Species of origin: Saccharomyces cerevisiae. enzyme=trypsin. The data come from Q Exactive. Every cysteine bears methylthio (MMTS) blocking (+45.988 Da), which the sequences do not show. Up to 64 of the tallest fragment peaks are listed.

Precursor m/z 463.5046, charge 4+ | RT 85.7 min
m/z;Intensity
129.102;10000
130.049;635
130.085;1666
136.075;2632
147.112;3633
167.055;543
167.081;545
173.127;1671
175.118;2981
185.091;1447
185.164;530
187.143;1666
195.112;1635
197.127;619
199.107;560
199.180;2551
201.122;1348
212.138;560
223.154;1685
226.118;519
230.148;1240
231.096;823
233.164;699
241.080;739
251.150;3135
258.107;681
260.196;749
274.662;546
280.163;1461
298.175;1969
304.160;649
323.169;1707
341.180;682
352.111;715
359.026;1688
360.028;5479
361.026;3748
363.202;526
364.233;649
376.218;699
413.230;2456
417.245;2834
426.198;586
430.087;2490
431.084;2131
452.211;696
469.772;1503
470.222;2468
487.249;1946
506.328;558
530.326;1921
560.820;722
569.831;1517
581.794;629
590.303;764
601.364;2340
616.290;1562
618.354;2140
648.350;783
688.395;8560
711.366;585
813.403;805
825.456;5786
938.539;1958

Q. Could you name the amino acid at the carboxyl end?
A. Arginine, symbol R.

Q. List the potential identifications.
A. KTEQEPSLLHSAIIER, 99%

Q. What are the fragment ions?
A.
175.118	y1
304.160	y2
417.245	y3
530.326	y4
601.364	y5
688.395	y6
825.456	y7
413.230	y7(2+)
938.539	y8
469.772	y8(2+)
569.831	y10(2+)
618.354	y11(2+)
230.148	b2
487.249	b4
616.290	b5
560.820	y10-H2O(2+)
212.138	b2-H2O
341.180	b3-H2O
470.222	b4-NH3
280.163	internal-PSL-H2O
298.175	internal-PSL
364.233	internal-LLH

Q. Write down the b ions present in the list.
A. b2, b4 and b5.

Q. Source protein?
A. Phosphatidylinositol 4-phosphate 5-kinase MSS4 (MSS4, P38994), residues 23 to 38.

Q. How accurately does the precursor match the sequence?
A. The error is -0.3 ppm relative to the theoretical m/z of 463.5047.

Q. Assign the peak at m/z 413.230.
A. The signal at m/z 413.230 is annotated y7(2+): the last 7 residues (HSAIIER), charge 2+.